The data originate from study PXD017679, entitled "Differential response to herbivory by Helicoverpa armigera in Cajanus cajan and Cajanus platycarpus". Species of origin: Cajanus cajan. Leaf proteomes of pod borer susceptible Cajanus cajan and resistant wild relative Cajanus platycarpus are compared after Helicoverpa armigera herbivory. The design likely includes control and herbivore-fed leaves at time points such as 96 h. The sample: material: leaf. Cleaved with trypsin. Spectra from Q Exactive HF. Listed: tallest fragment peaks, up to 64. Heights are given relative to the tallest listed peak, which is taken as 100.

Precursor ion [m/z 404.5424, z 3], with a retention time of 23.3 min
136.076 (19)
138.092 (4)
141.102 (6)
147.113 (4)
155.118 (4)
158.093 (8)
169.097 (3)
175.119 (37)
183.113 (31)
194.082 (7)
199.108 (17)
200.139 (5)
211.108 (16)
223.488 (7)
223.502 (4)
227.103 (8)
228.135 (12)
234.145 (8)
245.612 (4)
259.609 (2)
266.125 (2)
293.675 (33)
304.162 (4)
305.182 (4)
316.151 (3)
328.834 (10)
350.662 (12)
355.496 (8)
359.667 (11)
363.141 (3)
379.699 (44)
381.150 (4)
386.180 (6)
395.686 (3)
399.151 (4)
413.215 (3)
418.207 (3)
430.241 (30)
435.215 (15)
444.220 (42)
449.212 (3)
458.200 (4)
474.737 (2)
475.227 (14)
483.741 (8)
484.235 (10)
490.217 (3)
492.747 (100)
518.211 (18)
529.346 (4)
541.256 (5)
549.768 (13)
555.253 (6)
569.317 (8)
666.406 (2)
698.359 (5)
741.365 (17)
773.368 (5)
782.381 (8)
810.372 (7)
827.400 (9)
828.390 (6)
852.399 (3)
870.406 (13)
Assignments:
175.12: y1 +R
430.24: y4 +PSA
293.68: y5²⁺ +R
379.70: y7²⁺ +GD
444.22: y8²⁺ +E
492.75: y9²⁺ +P
328.83: y9³⁺
549.77: y10²⁺ +N
228.14: b2 +LN
782.38: b7
483.74: b9²⁺ +PS
158.09: y1-NH3
413.22: y4-NH3
569.32: y5-NH3
741.37: y7-NH3
870.41: y8-NH3
435.22: y8-H2O²⁺
484.24: y9-NH3²⁺
541.26: y10-NH3²⁺
211.11: b2-NH3
475.23: b9-NH3²⁺
200.14: a2
199.11: internal PE-CO
227.10: internal PE
399.15: internal PEGD
458.20: internal EGDR
555.25: internal PEGDR
Possible sequences:
1) LNPEGDRPSAR (prob. 99%)
Mods: none
Share of listed intensity explained: 68%
Bond coverage: 8 of 10
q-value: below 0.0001
Source protein: Serine/threonine-protein phosphatase (KK1_010779, A0A151TWV6)
Location: 195-205
Species: Cajanus cajan
Precursor neutral mass: 1210.605 Da